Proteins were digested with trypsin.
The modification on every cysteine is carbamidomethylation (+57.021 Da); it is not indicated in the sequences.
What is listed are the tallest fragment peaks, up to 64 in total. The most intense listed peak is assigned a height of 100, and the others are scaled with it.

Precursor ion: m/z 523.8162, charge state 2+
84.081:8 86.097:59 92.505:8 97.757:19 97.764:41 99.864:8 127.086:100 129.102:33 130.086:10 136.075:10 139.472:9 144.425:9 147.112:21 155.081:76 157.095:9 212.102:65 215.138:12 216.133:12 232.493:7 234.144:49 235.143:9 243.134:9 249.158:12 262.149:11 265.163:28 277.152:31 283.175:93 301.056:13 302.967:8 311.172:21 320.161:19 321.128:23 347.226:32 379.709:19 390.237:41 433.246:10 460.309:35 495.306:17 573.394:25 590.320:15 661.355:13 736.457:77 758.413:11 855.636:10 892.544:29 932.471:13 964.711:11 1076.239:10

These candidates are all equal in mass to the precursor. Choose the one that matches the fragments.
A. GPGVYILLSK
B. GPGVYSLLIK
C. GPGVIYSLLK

GPGVYILLSK (A). Matches (b and y ions) = 11 for A, 8 for B and 8 for C.

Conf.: very high
Peak labels: 84.081: Imm-K-17, 86.097: Imm-L/I, 127.086: a2, 129.102: y1-18, 130.086: y1-17, 136.075: Imm-Y, 147.112: y1, 155.081: b2, 157.095: int. GV, 212.102: b3, 216.133: y2-18, 234.144: y2, 249.158: int. YI-28, 277.152: int. YI, 283.175: a4, 311.172: b4, 320.161: int. GVY, 347.226: y3, 390.237: int. YIL, 460.309: y4, 495.306: y9^2+, 573.394: y5, 736.457: y6, 892.544: y8